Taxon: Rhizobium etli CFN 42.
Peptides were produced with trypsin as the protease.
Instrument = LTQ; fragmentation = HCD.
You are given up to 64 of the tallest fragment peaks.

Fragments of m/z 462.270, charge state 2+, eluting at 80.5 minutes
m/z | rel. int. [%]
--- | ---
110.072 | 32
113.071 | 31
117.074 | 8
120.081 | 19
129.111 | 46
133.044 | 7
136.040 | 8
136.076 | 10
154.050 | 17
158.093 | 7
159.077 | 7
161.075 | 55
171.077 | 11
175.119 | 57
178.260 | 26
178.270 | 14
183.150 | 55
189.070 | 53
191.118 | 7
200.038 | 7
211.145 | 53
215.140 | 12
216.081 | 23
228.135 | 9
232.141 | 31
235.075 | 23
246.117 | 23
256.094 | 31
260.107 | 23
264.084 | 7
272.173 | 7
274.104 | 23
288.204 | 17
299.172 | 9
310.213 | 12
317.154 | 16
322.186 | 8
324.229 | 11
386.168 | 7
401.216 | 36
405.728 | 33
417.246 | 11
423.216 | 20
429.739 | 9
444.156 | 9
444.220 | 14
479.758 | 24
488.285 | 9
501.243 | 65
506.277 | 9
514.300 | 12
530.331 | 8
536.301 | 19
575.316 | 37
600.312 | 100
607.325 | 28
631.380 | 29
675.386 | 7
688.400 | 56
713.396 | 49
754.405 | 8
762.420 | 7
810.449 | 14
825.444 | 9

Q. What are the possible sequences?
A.
1. LPIVGPDGR 99%

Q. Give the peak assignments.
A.
- y1+, 175.119
- y2+, 232.141
- y4+, 444.220
- y5+, 501.243
- y6+, 600.312
- y7+, 713.396
- y8+, 810.449
- y8++, 405.728
- b2+, 211.145
- b3+, 324.229
- y1-NH3+, 158.093
- a2+, 183.150
- int(PIV), 310.213

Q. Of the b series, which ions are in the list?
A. b2 and b3.